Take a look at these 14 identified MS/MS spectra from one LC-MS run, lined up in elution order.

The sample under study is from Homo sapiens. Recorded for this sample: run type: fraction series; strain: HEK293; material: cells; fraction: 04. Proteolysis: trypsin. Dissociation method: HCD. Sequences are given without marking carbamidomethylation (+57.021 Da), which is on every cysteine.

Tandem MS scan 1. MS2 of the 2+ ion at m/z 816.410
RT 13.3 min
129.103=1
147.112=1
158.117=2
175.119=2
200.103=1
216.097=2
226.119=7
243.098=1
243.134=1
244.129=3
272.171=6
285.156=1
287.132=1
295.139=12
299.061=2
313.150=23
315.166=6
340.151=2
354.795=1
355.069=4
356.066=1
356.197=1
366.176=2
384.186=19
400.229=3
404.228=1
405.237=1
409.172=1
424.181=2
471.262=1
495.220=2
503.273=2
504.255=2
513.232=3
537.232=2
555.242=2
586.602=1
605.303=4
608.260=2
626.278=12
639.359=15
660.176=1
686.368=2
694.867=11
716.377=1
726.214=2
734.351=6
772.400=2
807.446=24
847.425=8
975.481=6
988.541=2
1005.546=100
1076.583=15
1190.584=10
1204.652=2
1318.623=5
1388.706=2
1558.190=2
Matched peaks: 175.119 y1 +R, 272.171 y2 +P, 400.229 y3 +Q, 471.262 y4 +A, 639.359 y6 +PA, 807.446 y8 +PA, 404.228 y8²⁺, 1005.546 y10 +PT, 503.273 y10²⁺, 1076.583 y11 +A, 1204.652 y12 +Q, 694.867 y14²⁺ +PS, 216.097 a2, 313.150 a3, 200.103 int(QA), 226.119 int(QP), 384.186 int(PSQA)
Proposed sequence: (carb)-AEPSQAPTPAPAAQPR
Conf.: 99%
Theoretical neutral mass: 1630.8063 Da
Backbone bonds with an ion: 10 of 15

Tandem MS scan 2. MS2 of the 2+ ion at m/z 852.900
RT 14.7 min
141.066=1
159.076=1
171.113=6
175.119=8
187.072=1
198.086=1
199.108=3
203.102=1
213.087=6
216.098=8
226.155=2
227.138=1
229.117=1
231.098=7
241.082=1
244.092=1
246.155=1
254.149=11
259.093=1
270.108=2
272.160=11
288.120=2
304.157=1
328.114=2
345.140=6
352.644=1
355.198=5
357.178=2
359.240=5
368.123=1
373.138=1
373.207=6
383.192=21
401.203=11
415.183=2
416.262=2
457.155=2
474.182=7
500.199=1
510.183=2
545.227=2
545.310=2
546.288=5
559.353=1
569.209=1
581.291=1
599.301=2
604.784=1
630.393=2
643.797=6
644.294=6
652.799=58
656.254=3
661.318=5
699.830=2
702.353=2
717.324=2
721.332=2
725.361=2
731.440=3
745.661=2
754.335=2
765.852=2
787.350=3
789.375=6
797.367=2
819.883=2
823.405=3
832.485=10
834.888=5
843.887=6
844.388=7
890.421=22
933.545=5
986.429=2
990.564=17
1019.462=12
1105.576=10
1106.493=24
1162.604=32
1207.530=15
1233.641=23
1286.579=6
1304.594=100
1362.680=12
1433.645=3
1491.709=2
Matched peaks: 175.119 y1 +R, 304.157 y2 +Q(deam), 546.288 y4 +EL, 661.318 y5 +D, 789.375 y6 +Q, 890.421 y7 +T, 1019.462 y8 +E, 1106.493 y9 +S, 1207.530 y10 +T, 1304.594 y11 +P, 652.799 y11²⁺, 1433.645 y12 +E, 717.324 y12²⁺, 171.113 b2 +LG, 272.160 b3 +T, 401.203 b4 +E, 599.301 b6 +PT, 644.294 y5-NH3, 1286.579 y11-H2O, 643.797 y11-H2O²⁺, 787.350 y14-H2O²⁺, 254.149 b3-H2O, 383.192 b4-H2O, 581.291 b6-H2O, 797.367 b8-H2O, 373.207 a4, 843.887 prec-H2O²⁺, 844.388 prec-NH3²⁺, 141.066 int(GT-H2O), 159.076 int(GT), 199.108 int(PT), 203.102 int(TE-CO), 213.087 int(TE-H2O), 216.098 int(QD-CO), 231.098 int(TE), 244.092 int(QD), 270.108 int(GTE-H2O), 288.120 int(GTE), 345.140 int(TQD), 415.183 int(EPTS), 474.182 int(ETQD)
Proposed sequence: LGTEPTSETQDELQ(deam)R
Conf.: 98%
Theoretical neutral mass: 1703.7850 Da
Backbone bonds with an ion: 12 of 14

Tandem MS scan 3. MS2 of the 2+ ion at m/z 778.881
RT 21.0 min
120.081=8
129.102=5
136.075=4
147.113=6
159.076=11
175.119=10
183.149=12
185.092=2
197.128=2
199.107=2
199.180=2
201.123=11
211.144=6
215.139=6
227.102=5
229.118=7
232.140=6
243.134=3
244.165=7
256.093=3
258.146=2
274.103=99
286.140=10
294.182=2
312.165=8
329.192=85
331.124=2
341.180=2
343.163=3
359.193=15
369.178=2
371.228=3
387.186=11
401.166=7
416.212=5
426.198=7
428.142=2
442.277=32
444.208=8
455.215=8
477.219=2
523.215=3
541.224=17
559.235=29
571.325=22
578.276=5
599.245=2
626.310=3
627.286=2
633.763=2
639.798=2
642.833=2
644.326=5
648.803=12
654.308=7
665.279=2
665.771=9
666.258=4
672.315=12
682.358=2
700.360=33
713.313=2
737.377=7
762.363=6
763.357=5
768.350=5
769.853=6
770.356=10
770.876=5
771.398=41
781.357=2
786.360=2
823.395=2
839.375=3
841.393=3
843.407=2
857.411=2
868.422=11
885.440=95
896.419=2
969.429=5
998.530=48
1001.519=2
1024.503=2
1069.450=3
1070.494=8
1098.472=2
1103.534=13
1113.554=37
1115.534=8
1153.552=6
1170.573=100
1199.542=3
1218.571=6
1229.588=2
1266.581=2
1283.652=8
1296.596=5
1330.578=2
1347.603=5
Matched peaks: 175.119 y1 +R, 232.140 y2 +G, 329.192 y3 +P, 442.277 y4 +L, 571.325 y5 +Q(deam), 700.360 y6 +E, 771.398 y7 +A, 885.440 y8 +N, 998.530 y9 +I, 1113.554 y10 +D, 1170.573 y11 +G, 1283.652 y12 +L, 159.076 b2 +TG, 274.103 b3 +D, 387.186 b4 +L, 444.208 b5 +G, 559.235 b6 +D, 672.315 b7 +I, 786.360 b8 +N, 312.165 y3-NH3, 682.358 y6-H2O, 868.422 y8-NH3, 1153.552 y11-NH3, 256.093 b3-H2O, 369.178 b4-H2O, 426.198 b5-H2O, 541.224 b6-H2O, 654.308 b7-H2O, 768.350 b8-H2O, 359.193 a4, 416.212 a5, 644.326 a7, 183.149 int(LP-CO), 201.123 int(DL-CO), 211.144 int(LP), 215.139 int(Q(deam)L-CO), 229.118 int(DL), 243.134 int(Q(deam)L), 286.140 int(GDL), 343.163 int(DIN), 401.166 int(DLGD)
Proposed sequence: TGDLGDINAEQ(deam)LPGR
Conf.: 99%
Theoretical neutral mass: 1555.7478 Da
Backbone bonds with an ion: 13 of 14

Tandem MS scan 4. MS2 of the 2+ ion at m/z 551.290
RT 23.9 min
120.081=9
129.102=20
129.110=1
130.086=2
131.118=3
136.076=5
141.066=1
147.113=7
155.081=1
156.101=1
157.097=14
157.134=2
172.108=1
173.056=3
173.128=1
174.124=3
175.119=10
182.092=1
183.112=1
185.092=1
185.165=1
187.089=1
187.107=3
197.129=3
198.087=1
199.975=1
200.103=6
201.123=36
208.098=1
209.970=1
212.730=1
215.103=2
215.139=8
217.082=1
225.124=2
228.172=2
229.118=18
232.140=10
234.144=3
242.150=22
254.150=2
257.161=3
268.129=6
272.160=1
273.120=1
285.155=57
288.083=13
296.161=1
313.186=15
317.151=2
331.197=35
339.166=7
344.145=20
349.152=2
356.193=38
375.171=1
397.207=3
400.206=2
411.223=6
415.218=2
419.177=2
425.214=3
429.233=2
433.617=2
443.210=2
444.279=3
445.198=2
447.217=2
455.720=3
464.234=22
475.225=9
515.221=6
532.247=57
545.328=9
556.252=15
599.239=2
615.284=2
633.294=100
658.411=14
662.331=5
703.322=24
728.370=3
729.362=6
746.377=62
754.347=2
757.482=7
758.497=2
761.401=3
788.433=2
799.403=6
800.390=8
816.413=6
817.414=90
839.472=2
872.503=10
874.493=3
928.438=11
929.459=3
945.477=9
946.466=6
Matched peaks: 175.119 y1 +R, 232.140 y2 +G, 475.225 y4 +NE, 532.247 y5 +G, 633.294 y6 +T, 317.151 y6²⁺, 746.377 y7 +L, 817.414 y8 +A, 945.477 y9 +Q, 157.097 b1 +(carb)-L, 285.155 b2 +Q, 356.193 b3 +A, 515.221 y5-NH3, 615.284 y6-H2O, 728.370 y7-H2O, 799.403 y8-H2O, 800.390 y8-NH3, 400.206 y8-H2O²⁺, 928.438 y9-NH3, 464.234 y9-H2O²⁺, 268.129 b2-NH3, 339.166 b3-NH3, 129.102 a1, 257.161 a2, 172.108 int(QA-CO), 197.129 int(LT-H2O), 200.103 int(QA), 215.139 int(LT), 254.150 int(LTG-H2O), 272.160 int(LTG), 273.120 int(TGN), 313.186 int(QAL)
Proposed sequence: (carb)-LQALTGNEGR
Conf.: 90%
Theoretical neutral mass: 1100.5574 Da
Backbone bonds with an ion: 8 of 9

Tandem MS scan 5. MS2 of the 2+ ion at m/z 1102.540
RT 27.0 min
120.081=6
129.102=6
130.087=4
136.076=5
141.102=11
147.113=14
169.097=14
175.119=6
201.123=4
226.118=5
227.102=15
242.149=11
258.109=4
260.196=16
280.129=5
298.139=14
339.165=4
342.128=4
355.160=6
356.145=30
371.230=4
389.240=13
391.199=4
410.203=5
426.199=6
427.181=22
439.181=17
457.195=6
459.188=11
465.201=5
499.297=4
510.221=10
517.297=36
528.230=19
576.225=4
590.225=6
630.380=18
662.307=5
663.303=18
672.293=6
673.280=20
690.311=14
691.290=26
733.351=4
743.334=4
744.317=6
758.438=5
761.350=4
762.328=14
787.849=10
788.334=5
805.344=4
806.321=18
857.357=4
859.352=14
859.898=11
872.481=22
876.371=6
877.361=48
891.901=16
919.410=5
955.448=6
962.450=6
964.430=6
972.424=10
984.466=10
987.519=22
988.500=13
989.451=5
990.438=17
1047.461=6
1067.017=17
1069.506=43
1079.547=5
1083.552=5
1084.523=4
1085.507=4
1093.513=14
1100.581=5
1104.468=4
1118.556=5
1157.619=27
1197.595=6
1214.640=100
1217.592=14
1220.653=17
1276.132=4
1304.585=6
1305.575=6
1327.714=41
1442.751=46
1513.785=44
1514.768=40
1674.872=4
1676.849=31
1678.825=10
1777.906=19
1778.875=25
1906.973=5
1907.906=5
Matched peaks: 147.113 y1 +K, 260.196 y2 +I, 389.240 y3 +E, 517.297 y4 +Q, 630.380 y5 +I, 758.438 y6 +Q, 872.481 y7 +N, 987.519 y8 +D, 1100.581 y9 +L, 1157.619 y10 +G, 1214.640 y11 +G, 1327.714 y12 +I, 1442.751 y13 +D, 1513.785 y14 +A, 1676.849 y15 +Y, 1777.906 y16 +T, 1067.017 y19²⁺ +PQ(deam)E, 169.097 b2 +AP, 298.139 b3 +Q(deam), 427.181 b4 +E, 528.230 b5 +T, 691.290 b6 +Y, 762.328 b7 +A, 877.361 b8 +D, 990.438 b9 +I, 1047.461 b10 +G, 1104.468 b11 +G, 129.102 y1-H2O, 130.087 y1-NH3, 371.230 y3-H2O, 1083.552 y9-NH3, 1197.595 y11-NH3, 280.129 b3-H2O, 510.221 b5-H2O, 673.280 b6-H2O, 744.317 b7-H2O, 859.352 b8-H2O, 972.424 b9-H2O, 141.102 a2, 962.450 a9, 227.102 int(PQ(deam)), 242.149 int(QI), 258.109 int(QE), 356.145 int(PQ(deam)E), 457.195 int(PQ(deam)ET), 136.076 immonium Y
Proposed sequence: APQ(deam)ETYADIGGLDNQIQEIK
Conf.: 99%
Theoretical neutral mass: 2203.0645 Da
Backbone bonds with an ion: 19 of 19

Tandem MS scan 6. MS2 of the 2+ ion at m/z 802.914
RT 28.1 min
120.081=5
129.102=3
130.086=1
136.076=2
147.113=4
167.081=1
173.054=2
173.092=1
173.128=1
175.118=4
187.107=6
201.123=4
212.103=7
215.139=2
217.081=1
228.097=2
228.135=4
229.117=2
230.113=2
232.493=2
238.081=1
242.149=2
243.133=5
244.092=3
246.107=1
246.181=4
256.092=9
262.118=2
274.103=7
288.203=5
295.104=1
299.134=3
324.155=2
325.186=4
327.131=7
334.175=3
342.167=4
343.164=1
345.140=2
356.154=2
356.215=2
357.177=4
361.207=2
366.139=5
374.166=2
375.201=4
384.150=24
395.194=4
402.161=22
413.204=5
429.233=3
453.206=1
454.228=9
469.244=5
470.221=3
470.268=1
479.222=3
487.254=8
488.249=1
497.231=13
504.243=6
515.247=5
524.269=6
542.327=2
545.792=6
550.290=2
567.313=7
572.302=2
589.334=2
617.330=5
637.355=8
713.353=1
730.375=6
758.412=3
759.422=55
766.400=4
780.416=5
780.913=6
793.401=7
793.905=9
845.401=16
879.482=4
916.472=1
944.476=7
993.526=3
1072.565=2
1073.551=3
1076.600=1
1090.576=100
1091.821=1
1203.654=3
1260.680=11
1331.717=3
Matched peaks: 147.113 y1 +K, 246.181 y2 +V, 361.207 y3 +D, 524.269 y4 +Y, 637.355 y5 +L, 766.400 y6 +Q(deam), 879.482 y7 +L, 993.526 y8 +N, 1090.576 y9 +P, 545.792 y9²⁺, 1203.654 y10 +I, 1260.680 y11 +G, 1331.717 y12 +A, 173.054 b2 +DG, 274.103 b3 +T, 345.140 b4 +A, 402.161 b5 +G, 515.247 b6 +I, 129.102 y1-H2O, 130.086 y1-NH3, 1072.565 y9-H2O, 1073.551 y9-NH3, 256.092 b3-H2O, 327.131 b4-H2O, 384.150 b5-H2O, 497.231 b6-H2O, 246.107 a3, 374.166 a5, 487.254 a6, 793.905 prec-H2O²⁺, 173.092 int(TA), 212.103 int(PN), 215.139 int(LQ(deam)-CO), 228.135 int(NL), 230.113 int(GTA), 242.149 int(AGI), 243.133 int(LQ(deam)), 325.186 int(IPN), 356.215 int(LQ(deam)L), 357.177 int(NLQ(deam)), 454.228 int(PNLQ(deam)), 567.313 int(PNLQ(deam)L), 730.375 int(PNLQ(deam)LY), 136.076 immonium Y
Proposed sequence: DGTAGIPNLQ(deam)LYDVK
Conf.: 99%
Theoretical neutral mass: 1603.8094 Da
Backbone bonds with an ion: 13 of 14

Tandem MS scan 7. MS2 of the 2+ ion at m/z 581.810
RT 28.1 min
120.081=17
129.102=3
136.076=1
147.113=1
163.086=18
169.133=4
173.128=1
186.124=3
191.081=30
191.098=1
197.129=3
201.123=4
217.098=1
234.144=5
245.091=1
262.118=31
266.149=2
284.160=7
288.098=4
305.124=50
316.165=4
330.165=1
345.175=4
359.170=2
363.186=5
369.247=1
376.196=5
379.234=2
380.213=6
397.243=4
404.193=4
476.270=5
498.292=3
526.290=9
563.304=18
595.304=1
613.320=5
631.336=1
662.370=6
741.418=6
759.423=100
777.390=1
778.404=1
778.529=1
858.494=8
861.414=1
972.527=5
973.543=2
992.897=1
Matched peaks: 147.113 y1 +K, 234.144 y2 +S, 363.186 y3 +E, 476.270 y4 +L, 563.304 y5 +S, 662.370 y6 +V, 759.423 y7 +P, 380.213 y7²⁺, 858.494 y8 +V, 972.527 y9 +N, 191.081 b1 +(carb)-F, 305.124 b2 +N, 404.193 b3 +V, 129.102 y1-H2O, 345.175 y3-H2O, 741.418 y7-H2O, 288.098 b2-NH3, 163.086 a1, 376.196 a3, 169.133 int(VP-CO), 173.128 int(SL-CO), 197.129 int(VP), 201.123 int(SL), 266.149 int(PVS-H2O), 284.160 int(PVS), 330.165 int(SLE), 397.243 int(PVSL), 526.290 int(PVSLE), 613.320 int(PVSLES), 120.081 immonium F
Proposed sequence: (carb)-FNVPVSLESK
Conf.: 99%
Theoretical neutral mass: 1161.6030 Da
Backbone bonds with an ion: 9 of 9

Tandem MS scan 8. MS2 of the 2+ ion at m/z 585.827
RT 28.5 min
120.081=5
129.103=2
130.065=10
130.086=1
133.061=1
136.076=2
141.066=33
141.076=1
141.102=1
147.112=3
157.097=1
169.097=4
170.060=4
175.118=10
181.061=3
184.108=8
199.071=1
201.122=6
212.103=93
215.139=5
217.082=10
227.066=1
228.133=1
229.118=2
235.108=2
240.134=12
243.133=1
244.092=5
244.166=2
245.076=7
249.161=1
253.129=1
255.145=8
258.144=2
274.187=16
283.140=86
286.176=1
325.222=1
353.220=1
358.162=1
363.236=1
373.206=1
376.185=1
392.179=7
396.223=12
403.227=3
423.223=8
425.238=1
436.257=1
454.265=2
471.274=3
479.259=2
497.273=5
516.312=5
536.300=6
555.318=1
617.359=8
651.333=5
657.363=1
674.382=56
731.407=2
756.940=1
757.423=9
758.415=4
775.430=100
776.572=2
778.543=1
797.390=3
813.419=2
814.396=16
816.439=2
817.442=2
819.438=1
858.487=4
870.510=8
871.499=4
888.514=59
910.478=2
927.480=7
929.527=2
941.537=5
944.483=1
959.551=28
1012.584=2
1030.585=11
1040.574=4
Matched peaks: 175.118 y1 +R, 274.187 y2 +V, 403.227 y3 +E, 516.312 y4 +L, 617.359 y5 +T, 674.382 y6 +G, 775.430 y7 +T, 888.514 y8 +L, 959.551 y9 +A, 1030.585 y10 +A, 141.066 b1 +(carb)-P, 212.103 b2 +A, 283.140 b3 +A, 396.223 b4 +L, 497.273 b5 +T, 757.423 y7-H2O, 870.510 y8-H2O, 941.537 y9-H2O, 471.274 y9-H2O²⁺, 1012.584 y10-H2O, 479.259 b5-H2O, 184.108 a2, 255.145 a3, 201.122 int(EV-CO), 215.139 int(LT), 229.118 int(EV), 243.133 int(LE), 286.176 int(ALT), 373.206 int(LTGT)
Proposed sequence: (carb)-PAALTGTLEVR
Conf.: 99%
Theoretical neutral mass: 1169.6404 Da
Backbone bonds with an ion: 10 of 10

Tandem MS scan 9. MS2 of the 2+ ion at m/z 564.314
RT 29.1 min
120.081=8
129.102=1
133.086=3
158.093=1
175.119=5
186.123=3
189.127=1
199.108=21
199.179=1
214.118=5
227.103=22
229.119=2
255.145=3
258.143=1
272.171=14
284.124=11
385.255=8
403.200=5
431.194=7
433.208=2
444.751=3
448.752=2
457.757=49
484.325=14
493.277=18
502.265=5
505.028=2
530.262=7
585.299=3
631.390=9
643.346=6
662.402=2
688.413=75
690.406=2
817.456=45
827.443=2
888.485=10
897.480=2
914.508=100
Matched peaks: 175.119 y1 +R, 272.171 y2 +P, 385.255 y3 +I, 484.325 y4 +V, 631.390 y5 +F, 688.413 y6 +G, 817.456 y7 +E, 914.508 y8 +P, 457.757 y8²⁺, 214.118 b2 +(carb)-AV, 158.093 y1-NH3, 255.145 y2-NH3, 897.480 y8-NH3, 448.752 y8-H2O²⁺, 186.123 a2, 199.108 int(PE-CO), 227.103 int(PE), 284.124 int(PEG), 431.194 int(PEGF), 433.208 int(EGFV), 530.262 int(PEGFV), 643.346 int(PEGFVI), 120.081 immonium F
Proposed sequence: (carb)-AVPEGFVIPR
Conf.: 99%
Theoretical neutral mass: 1126.6135 Da
Backbone bonds with an ion: 8 of 9

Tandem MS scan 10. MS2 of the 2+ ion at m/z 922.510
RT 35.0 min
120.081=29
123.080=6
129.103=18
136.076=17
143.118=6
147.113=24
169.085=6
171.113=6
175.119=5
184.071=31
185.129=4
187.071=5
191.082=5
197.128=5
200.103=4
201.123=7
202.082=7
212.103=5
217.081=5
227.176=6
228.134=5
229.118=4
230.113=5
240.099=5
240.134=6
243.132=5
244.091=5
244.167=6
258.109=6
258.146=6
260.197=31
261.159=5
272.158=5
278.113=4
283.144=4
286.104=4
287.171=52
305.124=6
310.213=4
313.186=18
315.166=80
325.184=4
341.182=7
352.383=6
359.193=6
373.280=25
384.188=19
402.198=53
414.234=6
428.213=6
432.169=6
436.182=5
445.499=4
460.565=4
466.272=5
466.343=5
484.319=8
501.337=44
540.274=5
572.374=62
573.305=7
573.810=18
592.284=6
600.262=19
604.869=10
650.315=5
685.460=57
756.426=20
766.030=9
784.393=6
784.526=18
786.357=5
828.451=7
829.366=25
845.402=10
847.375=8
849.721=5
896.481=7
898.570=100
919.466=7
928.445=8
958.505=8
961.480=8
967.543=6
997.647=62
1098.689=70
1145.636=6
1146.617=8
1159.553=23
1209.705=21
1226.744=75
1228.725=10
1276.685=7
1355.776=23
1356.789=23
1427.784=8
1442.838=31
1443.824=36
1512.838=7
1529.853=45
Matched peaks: 147.113 y1 +K, 260.197 y2 +L, 373.280 y3 +I, 501.337 y4 +Q, 572.374 y5 +A, 685.460 y6 +L, 784.526 y7 +V, 898.570 y8 +N, 997.647 y9 +V, 1098.689 y10 +T, 1226.744 y11 +Q, 1355.776 y12 +E, 1442.838 y13 +S, 1529.853 y14 +S, 202.082 b2 +(carb)-TG, 315.166 b3 +L, 402.198 b4 +S, 847.375 b8, 1159.553 b11 +VNV, 129.103 y1-H2O, 484.319 y4-NH3, 1209.705 y11-NH3, 604.869 y11-H2O²⁺, 1512.838 y14-NH3, 756.426 y14-H2O²⁺, 184.071 b2-H2O, 384.188 b4-H2O, 600.262 b6-H2O, 829.366 b8-H2O, 928.445 b9-H2O, 287.171 a3, 143.118 int(GL-CO), 171.113 int(GL), 185.129 int(LA), 200.103 int(AQ), 201.123 int(LS), 212.103 int(QT-H2O), 217.081 int(SE), 227.176 int(IL), 230.113 int(QT), 240.099 int(EQ-H2O), 240.134 int(GLS-H2O), 258.109 int(EQ), 258.146 int(GLS), 313.186 int(VNV), 414.234 int(TVNV), 432.169 int(SSEQ), 1356.789 y12 M+1
Proposed sequence: (carb)-TGLSSEQTVNVLAQILK
Conf.: 99%
Theoretical neutral mass: 1843.0051 Da
Backbone bonds with an ion: 15 of 16

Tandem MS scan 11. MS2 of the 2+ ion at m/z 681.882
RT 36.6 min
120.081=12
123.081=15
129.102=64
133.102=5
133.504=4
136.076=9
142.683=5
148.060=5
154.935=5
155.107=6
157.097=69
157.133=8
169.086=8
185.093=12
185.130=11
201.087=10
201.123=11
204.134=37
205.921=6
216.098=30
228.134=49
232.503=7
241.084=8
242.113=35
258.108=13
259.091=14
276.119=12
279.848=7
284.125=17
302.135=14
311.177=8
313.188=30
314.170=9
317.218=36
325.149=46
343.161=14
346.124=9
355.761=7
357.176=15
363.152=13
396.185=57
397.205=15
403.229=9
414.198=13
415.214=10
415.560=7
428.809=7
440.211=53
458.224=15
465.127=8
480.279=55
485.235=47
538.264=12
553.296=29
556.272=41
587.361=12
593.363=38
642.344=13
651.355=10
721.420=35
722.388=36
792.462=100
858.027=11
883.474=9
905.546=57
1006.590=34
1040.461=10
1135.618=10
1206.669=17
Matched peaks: 204.134 y2 +GK, 317.218 y3 +L, 480.279 y4 +Y, 593.363 y5 +I, 721.420 y6 +Q, 792.462 y7 +A, 905.546 y8 +L, 1006.590 y9 +T, 1135.618 y10 +E, 1206.669 y11 +A, 157.097 b1 +(carb)-L, 228.134 b2 +A, 357.176 b3 +E, 458.224 b4 +T, 642.344 b6 +LA, 883.474 b8 +QI, 440.211 b4-H2O, 553.296 b5-H2O, 129.102 a1, 157.133 int(LA-CO), 185.130 int(LA), 201.087 int(AE), 284.125 int(AET-H2O), 302.135 int(AET), 313.188 int(LAQ), 415.214 int(AETL), 136.076 immonium Y
Proposed sequence: (carb)-LAETLAQIYLGK
Conf.: 99%
Theoretical neutral mass: 1361.7555 Da
Backbone bonds with an ion: 10 of 11

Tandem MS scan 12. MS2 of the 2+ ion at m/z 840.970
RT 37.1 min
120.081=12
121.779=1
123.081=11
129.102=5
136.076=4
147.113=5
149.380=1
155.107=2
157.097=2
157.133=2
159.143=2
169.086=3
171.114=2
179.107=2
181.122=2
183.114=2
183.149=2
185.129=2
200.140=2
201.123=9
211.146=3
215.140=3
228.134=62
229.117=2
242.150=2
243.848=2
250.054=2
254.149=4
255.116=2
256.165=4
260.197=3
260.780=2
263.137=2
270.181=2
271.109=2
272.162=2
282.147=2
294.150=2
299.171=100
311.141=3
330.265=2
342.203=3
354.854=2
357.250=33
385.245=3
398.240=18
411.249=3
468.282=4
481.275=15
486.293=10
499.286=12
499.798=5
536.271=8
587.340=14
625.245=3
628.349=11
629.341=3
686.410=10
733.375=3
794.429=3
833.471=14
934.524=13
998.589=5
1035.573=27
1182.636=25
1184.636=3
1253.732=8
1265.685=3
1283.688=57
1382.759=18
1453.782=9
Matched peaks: 147.113 y1 +K, 260.197 y2 +L, 357.250 y3 +P, 486.293 y4 +E, 587.340 y5 +T, 686.410 y6 +V, 833.471 y7 +F, 934.524 y8 +T, 1035.573 y9 +T, 1182.636 y10 +F, 1283.688 y11 +T, 1382.759 y12 +V, 1453.782 y13 +A, 228.134 b2 +(carb)-AL, 299.171 b3 +A, 398.240 b4 +V, 499.286 b5 +T, 129.102 y1-H2O, 468.282 y4-H2O, 1265.685 y11-H2O, 481.275 b5-H2O, 628.349 b6-H2O, 200.140 a2, 157.133 int(LA-CO), 171.114 int(AV), 183.114 int(VT-H2O), 183.149 int(PL-CO), 185.129 int(LA), 201.123 int(VT), 211.146 int(PL), 254.149 int(AVT-H2O), 272.162 int(AVT), 385.245 int(LAVT), 120.081 immonium F
Proposed sequence: (carb)-ALAVTFTTFVTEPLK
Conf.: 90%
Theoretical neutral mass: 1679.9134 Da
Backbone bonds with an ion: 13 of 14

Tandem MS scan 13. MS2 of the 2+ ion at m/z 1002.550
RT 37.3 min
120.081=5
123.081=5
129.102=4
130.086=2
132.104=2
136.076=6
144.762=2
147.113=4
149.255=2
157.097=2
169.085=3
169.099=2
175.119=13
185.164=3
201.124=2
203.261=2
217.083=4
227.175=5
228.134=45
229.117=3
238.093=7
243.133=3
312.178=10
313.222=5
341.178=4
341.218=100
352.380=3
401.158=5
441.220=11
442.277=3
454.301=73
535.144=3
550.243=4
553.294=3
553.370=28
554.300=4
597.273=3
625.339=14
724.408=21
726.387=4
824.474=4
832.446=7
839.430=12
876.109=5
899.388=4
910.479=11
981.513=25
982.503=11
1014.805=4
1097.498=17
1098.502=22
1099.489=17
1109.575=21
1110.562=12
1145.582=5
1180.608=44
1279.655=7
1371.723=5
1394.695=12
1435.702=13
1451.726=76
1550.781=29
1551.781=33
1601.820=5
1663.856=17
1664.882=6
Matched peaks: 175.119 y1 +R, 312.178 y2 +H, 441.220 y3 +E, 554.300 y4 +I, 625.339 y5 +A, 724.408 y6 +V, 839.430 y7 +D, 910.479 y8 +A, 981.513 y9 +A, 1109.575 y10 +Q, 1180.608 y11 +A, 1279.655 y12 +V, 1394.695 y13 +D, 1451.726 y14 +G, 1550.781 y15 +V, 1663.856 y16 +L, 832.446 y16²⁺, 228.134 b2 +(carb)-AL, 341.218 b3 +L, 454.301 b4 +L, 553.370 b5 +V, 824.474 b8 +GDV, 313.222 a3, 129.102 int(VG-CO), 157.097 int(VG), 227.175 int(LL), 243.133 int(IE), 1551.781 y15 M+1
Proposed sequence: (carb)-ALLLVGDVAQAADVAIEHR
Conf.: 99%
Theoretical neutral mass: 2003.0800 Da
Backbone bonds with an ion: 17 of 18

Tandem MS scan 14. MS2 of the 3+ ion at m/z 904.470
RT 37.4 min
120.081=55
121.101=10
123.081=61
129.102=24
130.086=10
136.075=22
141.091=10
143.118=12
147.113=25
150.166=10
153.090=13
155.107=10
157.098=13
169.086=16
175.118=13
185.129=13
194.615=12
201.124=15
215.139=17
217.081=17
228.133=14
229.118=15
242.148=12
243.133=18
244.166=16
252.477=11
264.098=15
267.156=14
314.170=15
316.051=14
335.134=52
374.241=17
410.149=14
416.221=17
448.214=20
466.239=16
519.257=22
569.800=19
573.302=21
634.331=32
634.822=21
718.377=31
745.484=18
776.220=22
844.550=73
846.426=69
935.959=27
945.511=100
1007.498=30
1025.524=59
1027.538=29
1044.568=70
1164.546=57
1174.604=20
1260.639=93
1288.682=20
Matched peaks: 147.113 y1 +K, 374.241 y3 +NL, 718.377 y6 +NTE, 846.426 y7 +Q, 945.511 y8 +V, 1044.568 y9 +V, 1260.639 y11 +SE, 1025.524 b10, 129.102 y1-H2O, 130.086 y1-NH3, 1027.538 y9-NH3, 1007.498 b10-H2O, 314.170 int(LEA)
Proposed sequence: EGSPLEDLALLEALSEVVQNTENLK
Conf.: 90%
Theoretical neutral mass: 2710.3913 Da
Backbone bonds with an ion: 8 of 24